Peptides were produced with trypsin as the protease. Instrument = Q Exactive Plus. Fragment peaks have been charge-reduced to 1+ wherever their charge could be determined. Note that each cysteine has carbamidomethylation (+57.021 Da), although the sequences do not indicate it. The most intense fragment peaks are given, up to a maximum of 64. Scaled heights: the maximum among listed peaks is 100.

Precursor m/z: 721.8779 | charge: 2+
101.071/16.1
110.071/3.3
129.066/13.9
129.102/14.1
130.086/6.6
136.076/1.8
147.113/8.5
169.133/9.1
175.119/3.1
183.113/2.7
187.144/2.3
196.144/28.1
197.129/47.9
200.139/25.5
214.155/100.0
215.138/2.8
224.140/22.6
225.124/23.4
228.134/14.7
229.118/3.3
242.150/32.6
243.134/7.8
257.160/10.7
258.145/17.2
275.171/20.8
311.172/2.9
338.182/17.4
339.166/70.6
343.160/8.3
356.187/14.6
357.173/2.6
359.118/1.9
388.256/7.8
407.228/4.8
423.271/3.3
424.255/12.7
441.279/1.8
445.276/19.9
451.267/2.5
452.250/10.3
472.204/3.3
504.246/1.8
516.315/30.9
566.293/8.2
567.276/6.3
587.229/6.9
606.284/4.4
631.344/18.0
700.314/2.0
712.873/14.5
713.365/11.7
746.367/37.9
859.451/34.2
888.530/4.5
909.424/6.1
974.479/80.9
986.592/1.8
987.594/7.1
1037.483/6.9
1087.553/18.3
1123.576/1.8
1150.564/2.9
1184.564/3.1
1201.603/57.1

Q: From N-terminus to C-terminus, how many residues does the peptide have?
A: 13 amino acid residues.

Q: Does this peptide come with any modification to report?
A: No.

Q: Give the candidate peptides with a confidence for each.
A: QINIDIDDAGLQK (prob. 0.99)

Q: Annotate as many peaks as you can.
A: a1 (101.071) | int. AG (129.066) | y1-H2O (129.102) | y1-NH3 (130.086) | y1 (147.113) | int. IN-CO (200.139) | a2 (214.155) | b2-H2O (224.140) | b2-NH3 (225.124) | int. IN (228.134) | int. ID (229.118) | b2 (242.150) | y2-H2O (257.160) | y2-NH3 (258.145) | y2 (275.171) | b3-H2O (338.182) | b3-NH3 (339.166) | int. NID (343.160) | int. DAGL (357.173) | int. DDAG (359.118) | y3 (388.256) | y4 (445.276) | b4-H2O (451.267) | b4-NH3 (452.250) | y5 (516.315) | b5-H2O (566.293) | b5-NH3 (567.276) | y6 (631.344) | precursor-H2O 2+ (712.873) | precursor-NH3 2+ (713.365) | y7 (746.367) | y8 (859.451) | b8-H2O (909.424) | y9 (974.479) | b10-H2O (1037.483) | y10 (1087.553) | b11-H2O (1150.564) | y11 (1201.603)

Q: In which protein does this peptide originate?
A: Uncharacterized protein (NVIE_021810, A0A060HSL5), residues 4 to 16.

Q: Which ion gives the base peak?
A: m/z 214.155 is identified as a2, representing the first 2 residues (QI), charge 1+, minus CO.